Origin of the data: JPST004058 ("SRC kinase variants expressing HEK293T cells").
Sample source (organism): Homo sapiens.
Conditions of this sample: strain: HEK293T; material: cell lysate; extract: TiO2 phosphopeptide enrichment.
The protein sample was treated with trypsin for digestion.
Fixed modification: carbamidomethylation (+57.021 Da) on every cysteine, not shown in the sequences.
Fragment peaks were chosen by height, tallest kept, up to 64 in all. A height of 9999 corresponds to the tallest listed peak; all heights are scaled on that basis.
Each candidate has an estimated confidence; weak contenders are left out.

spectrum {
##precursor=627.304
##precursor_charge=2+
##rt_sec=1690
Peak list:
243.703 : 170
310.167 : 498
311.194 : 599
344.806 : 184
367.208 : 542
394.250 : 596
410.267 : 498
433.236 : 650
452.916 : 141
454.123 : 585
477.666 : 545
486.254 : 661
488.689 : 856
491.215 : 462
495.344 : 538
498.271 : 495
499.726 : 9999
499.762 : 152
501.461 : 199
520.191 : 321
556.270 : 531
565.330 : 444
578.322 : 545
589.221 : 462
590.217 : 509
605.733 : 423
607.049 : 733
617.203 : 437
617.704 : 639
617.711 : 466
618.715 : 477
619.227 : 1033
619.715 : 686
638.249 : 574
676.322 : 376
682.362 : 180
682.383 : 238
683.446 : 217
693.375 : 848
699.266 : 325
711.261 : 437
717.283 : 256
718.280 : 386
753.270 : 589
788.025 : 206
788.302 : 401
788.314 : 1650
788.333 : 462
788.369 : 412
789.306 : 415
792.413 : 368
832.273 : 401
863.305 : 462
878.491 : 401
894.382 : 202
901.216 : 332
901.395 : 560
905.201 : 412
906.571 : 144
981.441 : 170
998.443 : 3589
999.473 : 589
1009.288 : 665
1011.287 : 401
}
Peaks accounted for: {"589.221": "y(4)", "717.283": "y(5)", "788.314": "y(6)", "901.395": "y(7)", "998.443": "y(8)", "499.726": "y(8)²⁺", "556.270": "y(9)²⁺", "491.215": "y(8)-NH3²⁺", "578.322": "precursor-H3PO4²⁺"}
Matches:
* AALPIAQY(+79.97)GNR (99%)
Mods: phosphorylation on Y8
Elemental formula: C52H85N16O18P
Calculated monoisotopic mass: 1252.5965 Da
Explained intensity: 42%
Bonds covered: 6 of 10
Source protein: Probable ATP-dependent RNA helicase DHX34 (DHX34, Q14147)
Location: 160-170
Species: Homo sapiens
Order not shown by the fragments: Y8-R11